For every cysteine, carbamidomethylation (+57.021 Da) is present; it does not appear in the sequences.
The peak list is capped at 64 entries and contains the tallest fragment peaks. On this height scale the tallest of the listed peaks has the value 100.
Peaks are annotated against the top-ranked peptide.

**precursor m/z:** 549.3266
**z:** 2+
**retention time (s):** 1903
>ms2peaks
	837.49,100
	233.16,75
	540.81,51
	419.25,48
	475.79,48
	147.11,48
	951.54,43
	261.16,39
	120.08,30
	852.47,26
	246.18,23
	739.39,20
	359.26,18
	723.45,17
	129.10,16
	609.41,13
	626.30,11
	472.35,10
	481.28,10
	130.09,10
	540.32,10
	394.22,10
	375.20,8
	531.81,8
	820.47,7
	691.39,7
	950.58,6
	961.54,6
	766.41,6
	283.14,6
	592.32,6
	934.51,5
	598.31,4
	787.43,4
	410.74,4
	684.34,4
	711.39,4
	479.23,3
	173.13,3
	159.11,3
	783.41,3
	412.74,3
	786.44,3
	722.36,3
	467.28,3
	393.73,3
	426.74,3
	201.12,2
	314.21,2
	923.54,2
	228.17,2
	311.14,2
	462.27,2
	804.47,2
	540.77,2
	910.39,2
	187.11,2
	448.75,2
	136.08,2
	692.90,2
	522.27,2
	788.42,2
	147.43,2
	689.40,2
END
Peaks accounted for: 147.11 y(1)+ +K, 246.18 y(2)+ +V, 359.26 y(3)+ +L, 472.35 y(4)+ +I, 609.41 y(5)+ +H, 723.45 y(6)+ +N, 837.49 y(7)+ +N, 419.25 y(7)++, 950.58 y(8)+ +L, 475.79 y(8)++, 261.16 b(2)+ +FL, 375.20 b(3)+ +N, 626.30 b(5)+ +NH, 739.39 b(6)+ +I, 852.47 b(7)+ +L, 426.74 b(7)++, 951.54 b(8)+ +V, 129.10 y(1)-H2O+, 130.09 y(1)-NH3+, 228.17 y(2)-H2O+, 820.47 y(7)-NH3+, 410.74 y(7)-NH3++, 467.28 y(8)-NH3++, 722.36 b(6)-NH3+, 934.51 b(8)-NH3+, 233.16 a(2)+, 598.31 a(5)+, 711.39 a(6)+, 923.54 a(8)+, 540.32 parent-H2O++, 540.81 parent-NH3++, 479.23 internal LNNH, 120.08 imm. F
Candidates:
* FLNNHILVK (confidence 99%)
Molecular formula: C52H84N14O12
Calculated monoisotopic mass: 1096.6393 Da
Precursor error: -0.6 ppm
Matched intensity: 86%
Bonds covered: 8 of 8
Precursor neutral mass: 1096.639 Da
Order taken from the database: none

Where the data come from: Conditions of this sample: run type: standard. Spectra were acquired by HCD fragmentation. Sample: chemically synthesised peptides.